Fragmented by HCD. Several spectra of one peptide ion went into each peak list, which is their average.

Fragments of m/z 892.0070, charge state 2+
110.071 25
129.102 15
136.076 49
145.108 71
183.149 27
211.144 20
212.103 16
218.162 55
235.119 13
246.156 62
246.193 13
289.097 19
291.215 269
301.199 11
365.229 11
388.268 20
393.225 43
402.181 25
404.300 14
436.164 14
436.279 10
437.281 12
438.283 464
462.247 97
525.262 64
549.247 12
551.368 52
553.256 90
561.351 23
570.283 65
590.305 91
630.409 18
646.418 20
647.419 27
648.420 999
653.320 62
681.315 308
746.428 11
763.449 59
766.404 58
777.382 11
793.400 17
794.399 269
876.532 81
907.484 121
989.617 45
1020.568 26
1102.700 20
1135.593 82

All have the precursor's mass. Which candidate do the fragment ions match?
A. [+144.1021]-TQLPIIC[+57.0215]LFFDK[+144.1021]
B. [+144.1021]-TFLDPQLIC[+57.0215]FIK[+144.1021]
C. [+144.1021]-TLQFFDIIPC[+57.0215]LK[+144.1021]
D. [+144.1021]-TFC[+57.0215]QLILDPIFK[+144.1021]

D; [+144.1021]-TFC[+57.0215]QLILDPIFK[+144.1021]. Matching the b and y ions to the spectrum gives 2 for A, 5 for B, 3 for C and 16 for D.

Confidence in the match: confident, 99%
Annotation: 648.42 = y4, 438.28 = y2, 681.32 = b4, 794.40 = b5, 291.22 = y1, 907.48 = b6, 553.26 = b3, 1135.59 = b8, 876.53 = y6, 145.11 = intact tag, 525.26 = a3, 246.16 = b1, 653.32 = a4, 763.45 = y5, 766.40 = a5, 218.16 = a1, 551.37 = y3, 989.62 = y7, 393.23 = b2, 183.15 = int(PI-CO), 1020.57 = b7, 402.18 = int(C[+57.0215]QL), 1102.70 = y8, 211.14 = int(PI), 289.10 = int(C[+57.0215]Q), 630.41 = y4-H2O, 436.16 = int(FC[+57.0215]Q), 549.25 = int(FC[+57.0215]QL), 365.23 = a2, 746.43 = y5-NH3